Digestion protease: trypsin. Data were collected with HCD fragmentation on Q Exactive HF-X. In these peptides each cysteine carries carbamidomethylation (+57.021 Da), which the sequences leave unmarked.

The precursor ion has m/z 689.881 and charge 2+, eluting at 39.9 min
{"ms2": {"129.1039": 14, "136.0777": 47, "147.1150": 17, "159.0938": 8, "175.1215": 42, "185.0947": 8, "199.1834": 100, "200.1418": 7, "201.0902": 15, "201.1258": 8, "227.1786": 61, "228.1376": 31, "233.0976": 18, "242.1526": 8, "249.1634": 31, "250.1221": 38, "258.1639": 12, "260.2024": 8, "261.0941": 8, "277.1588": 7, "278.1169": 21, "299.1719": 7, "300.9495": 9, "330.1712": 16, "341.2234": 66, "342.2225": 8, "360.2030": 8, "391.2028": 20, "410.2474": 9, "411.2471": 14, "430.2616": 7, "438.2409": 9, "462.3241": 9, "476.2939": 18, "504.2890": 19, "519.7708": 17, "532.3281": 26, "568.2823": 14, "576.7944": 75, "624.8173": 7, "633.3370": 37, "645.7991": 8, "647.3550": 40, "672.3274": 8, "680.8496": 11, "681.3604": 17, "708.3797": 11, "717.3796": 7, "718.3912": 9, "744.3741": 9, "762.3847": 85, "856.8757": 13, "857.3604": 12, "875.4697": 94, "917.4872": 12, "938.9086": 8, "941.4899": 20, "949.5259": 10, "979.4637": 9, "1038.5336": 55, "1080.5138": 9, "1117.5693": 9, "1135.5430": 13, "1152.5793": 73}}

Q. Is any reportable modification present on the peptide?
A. No, none to report.

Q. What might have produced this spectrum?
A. LLNYLDDTQKR, 0.99

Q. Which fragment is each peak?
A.
| m/z | ion |
|---|---|
| 175.1215 | y1 |
| 532.3281 | y4 |
| 647.3550 | y5 |
| 762.3847 | y6 |
| 875.4697 | y7 |
| 438.2409 | y7++ |
| 1038.5336 | y8 |
| 519.7708 | y8++ |
| 1152.5793 | y9 |
| 576.7944 | y9++ |
| 633.3370 | y10++ |
| 227.1786 | b2 |
| 341.2234 | b3 |
| 504.2890 | b4 |
| 744.3741 | y6-H2O |
| 568.2823 | y9-NH3++ |
| 624.8173 | y10-NH3++ |
| 199.1834 | a2 |
| 476.2939 | a4 |
| 681.3604 | precursor-NH3++ |
| 200.1418 | LN-CO internal |
| 228.1376 | LN internal |
| 249.1634 | YL-CO internal |
| 250.1221 | NY-CO internal |
| 277.1588 | YL internal |
| 278.1169 | NY internal |
| 391.2028 | LNY internal |
| 136.0777 | imm Y |

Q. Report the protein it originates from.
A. DNA mismatch repair protein MutS (mutS, A0A1D2LYB1, Brochothrix thermosphacta), residues 226 to 236.

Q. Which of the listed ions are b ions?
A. b2, b3 and b4.

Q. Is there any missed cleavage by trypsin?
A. Yes, 1: after K10.

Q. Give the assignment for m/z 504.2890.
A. At m/z 504.2890: b4, corresponding to the first 4 residues (LLNY), charge 1+.